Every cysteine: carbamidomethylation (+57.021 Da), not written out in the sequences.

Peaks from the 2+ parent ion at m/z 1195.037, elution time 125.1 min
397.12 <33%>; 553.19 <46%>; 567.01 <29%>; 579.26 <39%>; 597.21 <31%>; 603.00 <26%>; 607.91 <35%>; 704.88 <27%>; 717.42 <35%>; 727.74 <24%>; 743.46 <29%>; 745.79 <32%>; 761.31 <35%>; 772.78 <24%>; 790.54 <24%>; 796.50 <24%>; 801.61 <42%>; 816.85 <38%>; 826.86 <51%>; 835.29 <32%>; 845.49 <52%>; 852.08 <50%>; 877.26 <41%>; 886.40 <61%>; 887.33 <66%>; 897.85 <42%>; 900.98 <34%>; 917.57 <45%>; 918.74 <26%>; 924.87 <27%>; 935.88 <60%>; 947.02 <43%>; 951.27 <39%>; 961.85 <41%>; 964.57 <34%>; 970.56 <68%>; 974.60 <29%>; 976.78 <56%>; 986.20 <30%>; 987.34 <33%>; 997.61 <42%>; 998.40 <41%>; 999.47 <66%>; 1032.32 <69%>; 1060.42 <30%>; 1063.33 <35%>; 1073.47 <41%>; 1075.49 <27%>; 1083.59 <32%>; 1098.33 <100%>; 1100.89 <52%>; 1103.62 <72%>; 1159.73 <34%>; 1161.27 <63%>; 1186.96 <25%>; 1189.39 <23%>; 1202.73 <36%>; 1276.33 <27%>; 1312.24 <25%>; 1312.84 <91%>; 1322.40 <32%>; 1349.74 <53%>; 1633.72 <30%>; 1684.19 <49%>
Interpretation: [Gln->pyro-Glu]-QLGDSSGEGPEFVEEEEEVALR
Estimated probability: 90%
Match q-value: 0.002
Source protein: Chromodomain-helicase-DNA-binding protein 4 (CHD4, Q14839)
Organism: Homo sapiens
Measured neutral mass: 2388.059 Da
Labelled peaks:
b4	397.12
b6-H2O	553.19
b9-H2O	796.50
y14^2	816.85
y7	845.49
y8	974.60
y9	1103.62
prec-NH3^2	1186.96
y10	1202.73
y11	1349.74

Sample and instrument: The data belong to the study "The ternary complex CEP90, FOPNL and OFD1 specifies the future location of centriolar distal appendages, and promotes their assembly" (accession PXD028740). Organism of origin: Homo sapiens. Sample conditions: strain: HEK293 Flp-In T-REx; material: centrosome-nucleus complexes; extract: streptavidin pull-down (BioID). Protein cleavage by trypsin. Spectra from Orbitrap Fusion, fragmentation method CID. Fragment m/z values are accurate only to about 0.5.